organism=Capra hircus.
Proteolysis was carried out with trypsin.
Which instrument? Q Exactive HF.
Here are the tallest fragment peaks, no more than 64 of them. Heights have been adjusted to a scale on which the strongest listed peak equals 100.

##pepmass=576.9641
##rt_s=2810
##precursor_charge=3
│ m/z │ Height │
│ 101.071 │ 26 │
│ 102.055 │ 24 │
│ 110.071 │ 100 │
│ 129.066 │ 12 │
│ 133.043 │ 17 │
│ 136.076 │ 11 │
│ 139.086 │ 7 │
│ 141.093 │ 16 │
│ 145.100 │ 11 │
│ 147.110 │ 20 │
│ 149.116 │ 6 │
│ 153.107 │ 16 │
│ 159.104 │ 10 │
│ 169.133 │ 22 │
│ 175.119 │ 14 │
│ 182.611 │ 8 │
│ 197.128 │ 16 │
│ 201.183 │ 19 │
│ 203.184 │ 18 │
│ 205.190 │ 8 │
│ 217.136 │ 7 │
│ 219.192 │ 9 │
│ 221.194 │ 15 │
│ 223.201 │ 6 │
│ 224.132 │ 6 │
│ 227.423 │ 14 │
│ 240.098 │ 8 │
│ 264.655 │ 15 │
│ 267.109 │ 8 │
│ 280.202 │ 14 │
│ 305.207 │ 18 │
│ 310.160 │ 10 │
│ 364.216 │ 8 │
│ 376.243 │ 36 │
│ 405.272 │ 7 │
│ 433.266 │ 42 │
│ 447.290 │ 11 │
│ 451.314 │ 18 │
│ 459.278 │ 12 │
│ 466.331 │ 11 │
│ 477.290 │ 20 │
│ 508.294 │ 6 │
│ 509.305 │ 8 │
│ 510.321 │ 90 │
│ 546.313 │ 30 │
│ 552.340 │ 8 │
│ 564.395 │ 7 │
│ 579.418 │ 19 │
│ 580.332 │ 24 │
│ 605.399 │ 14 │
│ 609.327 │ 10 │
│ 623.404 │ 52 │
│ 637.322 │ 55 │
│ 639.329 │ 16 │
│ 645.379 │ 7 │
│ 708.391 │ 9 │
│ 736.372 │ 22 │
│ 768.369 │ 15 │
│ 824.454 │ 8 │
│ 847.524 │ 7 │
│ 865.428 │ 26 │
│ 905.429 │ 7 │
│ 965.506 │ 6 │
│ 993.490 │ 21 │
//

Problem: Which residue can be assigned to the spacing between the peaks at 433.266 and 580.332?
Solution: The spacing comes out at 147.066. That corresponds to phenylalanine (F), residue mass 147.068.

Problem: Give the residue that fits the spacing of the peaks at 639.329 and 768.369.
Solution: The spacing of 129.040 matches glutamate (E), whose residue mass is 129.043.

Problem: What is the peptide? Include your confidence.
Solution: [iTRAQ8plex]-QFPFHEMFVSR
Match confidence: 0.99

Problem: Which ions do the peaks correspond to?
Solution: 175.119 y1, 508.294 y4, 639.329 y5, 768.369 y6, 905.429 y7, 433.266 b1, 580.332 b2, 824.454 b4, 405.272 a1, 552.340 a2, 101.071 immonium Q, 102.055 immonium E, 110.071 immonium H

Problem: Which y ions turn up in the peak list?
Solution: y1, y4, y5, y6 and y7.

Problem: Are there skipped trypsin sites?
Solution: Missed cleavages: none.

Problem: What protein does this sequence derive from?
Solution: Cytosolic arginine sensor for mTORC1 subunit 1 (A0A8C2SDB6), residues 195 to 205; the same sequence is also encoded elsewhere (other genes: 2).